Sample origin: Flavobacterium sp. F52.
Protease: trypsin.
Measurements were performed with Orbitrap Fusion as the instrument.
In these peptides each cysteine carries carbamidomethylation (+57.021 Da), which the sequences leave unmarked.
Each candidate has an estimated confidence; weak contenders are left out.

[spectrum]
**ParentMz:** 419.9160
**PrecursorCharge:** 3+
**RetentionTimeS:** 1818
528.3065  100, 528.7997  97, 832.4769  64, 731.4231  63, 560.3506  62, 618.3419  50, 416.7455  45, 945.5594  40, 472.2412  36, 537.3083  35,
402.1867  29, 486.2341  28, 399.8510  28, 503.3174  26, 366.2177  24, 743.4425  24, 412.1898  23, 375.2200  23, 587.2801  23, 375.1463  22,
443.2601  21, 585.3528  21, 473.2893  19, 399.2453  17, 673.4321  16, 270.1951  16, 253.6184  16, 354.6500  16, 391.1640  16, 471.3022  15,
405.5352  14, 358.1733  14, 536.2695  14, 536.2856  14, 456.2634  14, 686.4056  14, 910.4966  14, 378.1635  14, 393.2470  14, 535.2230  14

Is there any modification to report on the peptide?
Modifications to report: none.

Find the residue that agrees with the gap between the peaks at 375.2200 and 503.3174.
The step is 128.0974; lysine (K) has residue mass 128.0950 and matches it.

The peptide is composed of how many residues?
Residues: 11.

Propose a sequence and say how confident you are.
ALQLTLDKLDK - 99%

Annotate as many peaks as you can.
366.2177  y6++
375.2200  y3
416.7455  y7++
472.2412  int. DKLD
473.2893  y8++
503.3174  y4
528.3065  y9-H2O++
528.7997  y9-NH3++
537.3083  y9++
585.3528  y10-NH3++
618.3419  y5
731.4231  y6
832.4769  y7
945.5594  y8

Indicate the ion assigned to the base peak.
The ion y9-H2O++ accounts for m/z 528.3065: the last 9 residues (QLTLDKLDK), charge 2+ after loss of water.

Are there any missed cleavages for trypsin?
1 found, after K8.

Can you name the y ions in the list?
y3, y4, y5, y6, y7, y8 and y9.